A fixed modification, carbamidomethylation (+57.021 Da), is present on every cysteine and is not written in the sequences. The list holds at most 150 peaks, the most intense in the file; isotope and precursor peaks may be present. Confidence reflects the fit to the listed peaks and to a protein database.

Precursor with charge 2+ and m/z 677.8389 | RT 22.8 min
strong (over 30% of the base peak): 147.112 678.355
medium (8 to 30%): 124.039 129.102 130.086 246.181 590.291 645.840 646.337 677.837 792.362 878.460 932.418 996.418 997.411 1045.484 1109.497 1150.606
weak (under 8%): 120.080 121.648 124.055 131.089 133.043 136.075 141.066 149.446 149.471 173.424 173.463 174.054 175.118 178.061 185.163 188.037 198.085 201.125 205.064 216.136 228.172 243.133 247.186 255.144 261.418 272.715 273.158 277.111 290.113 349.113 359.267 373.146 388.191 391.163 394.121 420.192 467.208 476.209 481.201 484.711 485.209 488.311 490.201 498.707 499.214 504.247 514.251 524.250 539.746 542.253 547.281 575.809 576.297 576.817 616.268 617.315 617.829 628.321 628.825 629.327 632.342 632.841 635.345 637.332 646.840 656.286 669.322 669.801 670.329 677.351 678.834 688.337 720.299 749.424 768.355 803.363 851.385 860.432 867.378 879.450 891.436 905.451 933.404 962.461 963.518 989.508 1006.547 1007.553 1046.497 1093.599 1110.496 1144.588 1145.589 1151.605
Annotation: 147.112 y1 | 645.840 precursor-CH4SO++ | 129.102 y1-H2O | 646.337 precursor-CH4SO++ isotope | 246.181 y2 | 130.086 y1-NH3 | 677.837 precursor++ | 996.418 b9 | 878.460 y7 | 1150.606 y10 | 1109.497 b10 | 646.840 precursor-CH4SO++ 2nd isotope | 575.809 y10++ | 749.424 y6 | 205.064 b2 | 391.163 internal-ENF | 359.267 y3 | 1151.605 y10 isotope | 803.363 b8-CH4SO | 1006.547 y8 | 1110.496 b10 isotope | 141.066 b2-CH4SO | 498.707 b9++ | 669.322 precursor-NH3++ | 120.080 F immonium | 867.378 b8 | 720.299 b7 | 1093.599 y9 | 1007.553 y8 isotope | 488.311 y4 | 542.253 b6-CH4SO | 247.186 y2 isotope | 420.192 internal-M[+15.9949]GSK | 490.201 b9-NH3++ | 504.247 internal-NFEL | 255.144 internal-GSK-H2O | 349.113 b4 | 273.158 internal-GSK | 228.172 y2-H2O | 131.089 y1-NH3 isotope
Possible sequences:
#1 GM[+15.9949]GSKENFELVK (confidence 99%)
Chemical formula: C58H95N15O20S; Theoretical neutral mass: 1353.6599 Da; Mass error: +2.5 ppm; Matched intensity: 46%; Bonds covered: 10 of 11; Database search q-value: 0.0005

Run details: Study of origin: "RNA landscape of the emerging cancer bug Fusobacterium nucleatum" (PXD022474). The sample comes from Fusobacterium nucleatum subsp. nucleatum ATCC 23726. Experimental condition: strain: ATCC 23726. The enzyme used for digestion was trypsin. Spectra from Orbitrap Fusion, fragmentation method HCD.